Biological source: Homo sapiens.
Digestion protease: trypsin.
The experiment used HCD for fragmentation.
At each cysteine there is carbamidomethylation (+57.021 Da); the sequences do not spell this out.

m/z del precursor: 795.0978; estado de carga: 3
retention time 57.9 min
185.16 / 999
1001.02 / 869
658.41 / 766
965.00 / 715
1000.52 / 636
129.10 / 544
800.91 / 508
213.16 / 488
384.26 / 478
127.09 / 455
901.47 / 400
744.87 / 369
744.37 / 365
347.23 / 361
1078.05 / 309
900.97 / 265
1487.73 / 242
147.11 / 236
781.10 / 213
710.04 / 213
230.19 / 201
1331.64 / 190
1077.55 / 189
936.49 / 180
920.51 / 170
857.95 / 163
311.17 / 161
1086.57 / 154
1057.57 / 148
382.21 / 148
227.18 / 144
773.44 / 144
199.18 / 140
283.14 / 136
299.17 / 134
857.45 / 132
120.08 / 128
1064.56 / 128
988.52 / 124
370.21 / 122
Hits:
1. [Carbamyl]-LVKAGASIIGVNCHFDPTISLK, 0.90
2. LVK[Carbamyl]AGASIIGVNCHFDPTISLK, 0.05
The peaks do not settle the modification site.
Modifications: carbamylation on the N-terminus
Monoisotopic mass: 2382.2730 Da
Cleavages seen: 15 of 21
Protein match: Betaine--homocysteine S-methyltransferase 1 (BHMT, Q93088)
Location: 205-226
Protein's organism: Homo sapiens
Stretches of unproven order: L1-V2, G10-V11, N12-C13, P17-I19, S20-L21
Fragment annotation (top candidate): imm. F = 120.08 | a1 = 129.10 | y1 = 147.11 | int. II-CO = 199.18 | int. II = 227.18 | y3 = 347.23 | b3 = 384.26 | y6 = 658.41 | y20^3 = 710.04 | y13^2 = 744.37 | y13^2+i = 744.87 | y7 = 773.44 | y14^2 = 800.91 | y15^2 = 857.45 | y15^2+i = 857.95 | y16^2 = 900.97 | y16^2+i = 901.47 | y8 = 920.51 | y17^2 = 936.49 | y18^2 = 965.00 | y19^2 = 1000.52 | y19^2+i = 1001.02 | y9 = 1057.57 | y20^2 = 1064.56 | y11 = 1331.64 | y13 = 1487.73